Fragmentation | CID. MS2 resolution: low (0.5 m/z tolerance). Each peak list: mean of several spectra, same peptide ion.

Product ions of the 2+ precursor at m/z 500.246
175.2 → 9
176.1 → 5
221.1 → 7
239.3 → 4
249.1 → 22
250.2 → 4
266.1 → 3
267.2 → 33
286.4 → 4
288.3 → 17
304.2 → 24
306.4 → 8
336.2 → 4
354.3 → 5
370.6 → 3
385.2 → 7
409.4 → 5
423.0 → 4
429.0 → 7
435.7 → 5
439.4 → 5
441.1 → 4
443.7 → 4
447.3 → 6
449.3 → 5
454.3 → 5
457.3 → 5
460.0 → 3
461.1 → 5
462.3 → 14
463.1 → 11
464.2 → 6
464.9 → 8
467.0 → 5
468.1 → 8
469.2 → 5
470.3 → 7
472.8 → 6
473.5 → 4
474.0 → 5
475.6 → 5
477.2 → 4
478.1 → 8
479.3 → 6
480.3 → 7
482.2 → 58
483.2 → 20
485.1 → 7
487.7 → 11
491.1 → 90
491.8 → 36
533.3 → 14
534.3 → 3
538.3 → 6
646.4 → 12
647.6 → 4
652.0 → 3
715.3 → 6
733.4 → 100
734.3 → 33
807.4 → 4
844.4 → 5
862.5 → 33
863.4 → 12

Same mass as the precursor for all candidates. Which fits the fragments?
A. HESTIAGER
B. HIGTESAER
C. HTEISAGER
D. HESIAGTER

Answer: D
For the b and y ions, the match counts are 7 for A, 6 for B, 4 for C and 11 for D.

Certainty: 0.99
Fragment matches: y1 +R 175.2, y2 +E 304.2, y4 +GT 462.3, y5 +A 533.3, y6 +I 646.4, y7 +S 733.4, y8 +E 862.5, b2 +HE 267.2, b3 +S 354.3, b5 +IA 538.3, y8-H2O 844.4, b2-H2O 249.1, b3-H2O 336.2, b4-H2O 449.3, b8-H2O 807.4, p-H2O^2 491.1, y5 isotope 534.3, y6 isotope 647.6, y7 isotope 734.3, y8 isotope 863.4